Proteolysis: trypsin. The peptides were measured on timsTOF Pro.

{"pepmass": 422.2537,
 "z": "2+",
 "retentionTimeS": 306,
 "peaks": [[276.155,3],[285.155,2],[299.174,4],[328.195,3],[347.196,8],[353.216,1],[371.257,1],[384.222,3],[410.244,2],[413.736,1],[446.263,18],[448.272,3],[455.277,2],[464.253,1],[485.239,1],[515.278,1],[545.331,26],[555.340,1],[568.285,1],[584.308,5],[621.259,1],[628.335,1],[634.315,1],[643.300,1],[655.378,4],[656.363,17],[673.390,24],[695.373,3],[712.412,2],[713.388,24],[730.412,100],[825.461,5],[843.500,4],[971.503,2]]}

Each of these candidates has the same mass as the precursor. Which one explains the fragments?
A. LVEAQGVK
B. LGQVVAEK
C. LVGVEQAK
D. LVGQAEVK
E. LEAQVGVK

LGQVVAEK (B).

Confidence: 99%
Assignments: {"y7": 730.412, "y5": 545.331, "y7-NH3": 713.388, "y6": 673.390, "y4": 446.263, "y6-NH3": 656.363, "y3": 347.196, "prec": 843.500, "b3": 299.174, "y6-H2O": 655.378, "y6-H2O++": 328.195, "y2": 276.155, "internal GQV": 285.155, "prec-NH3++": 413.736}